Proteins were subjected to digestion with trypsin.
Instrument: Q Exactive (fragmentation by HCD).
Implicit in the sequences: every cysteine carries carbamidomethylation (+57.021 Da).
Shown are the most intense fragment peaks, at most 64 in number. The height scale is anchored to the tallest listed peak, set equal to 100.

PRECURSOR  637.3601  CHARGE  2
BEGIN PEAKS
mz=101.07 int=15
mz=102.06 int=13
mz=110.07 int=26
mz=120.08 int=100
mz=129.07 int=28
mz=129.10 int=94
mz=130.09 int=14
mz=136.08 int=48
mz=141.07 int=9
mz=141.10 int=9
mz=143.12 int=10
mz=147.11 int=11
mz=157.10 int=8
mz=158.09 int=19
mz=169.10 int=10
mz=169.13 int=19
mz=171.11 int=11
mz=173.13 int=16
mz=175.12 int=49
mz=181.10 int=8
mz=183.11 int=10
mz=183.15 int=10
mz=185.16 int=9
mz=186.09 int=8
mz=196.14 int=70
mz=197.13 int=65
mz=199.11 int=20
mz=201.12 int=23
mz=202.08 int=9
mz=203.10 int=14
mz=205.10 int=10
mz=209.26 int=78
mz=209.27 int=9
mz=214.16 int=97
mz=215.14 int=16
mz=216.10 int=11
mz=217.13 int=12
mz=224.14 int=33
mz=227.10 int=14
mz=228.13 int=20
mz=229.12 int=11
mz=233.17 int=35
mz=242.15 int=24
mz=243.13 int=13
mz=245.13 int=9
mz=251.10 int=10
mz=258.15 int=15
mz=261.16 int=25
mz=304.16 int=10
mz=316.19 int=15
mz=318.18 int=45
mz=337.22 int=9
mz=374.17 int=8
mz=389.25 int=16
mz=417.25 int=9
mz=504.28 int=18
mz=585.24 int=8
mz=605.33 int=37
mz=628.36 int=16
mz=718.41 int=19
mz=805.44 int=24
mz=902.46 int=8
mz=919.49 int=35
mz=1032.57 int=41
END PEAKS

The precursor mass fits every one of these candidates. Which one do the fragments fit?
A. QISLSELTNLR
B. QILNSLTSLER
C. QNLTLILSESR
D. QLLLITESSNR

Candidate B: QILNSLTSLER. Looking at matched b and y ions, we get 3 for A, 10 for B, 1 for C and 4 for D.

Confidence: 99%
Peaks accounted for:
ion	m/z
a(1)	101.07
E immonium	102.06
y(1)-NH3	158.09
y(1)	175.12
a(2)	214.16
b(2)-H2O	224.14
b(2)	242.15
y(2)	304.16
b(3)-H2O	337.22
y(3)	417.25
y(4)	504.28
y(5)	605.33
prec-H2O++	628.36
y(6)	718.41
y(7)	805.44
y(8)-NH3	902.46
y(8)	919.49
y(9)	1032.57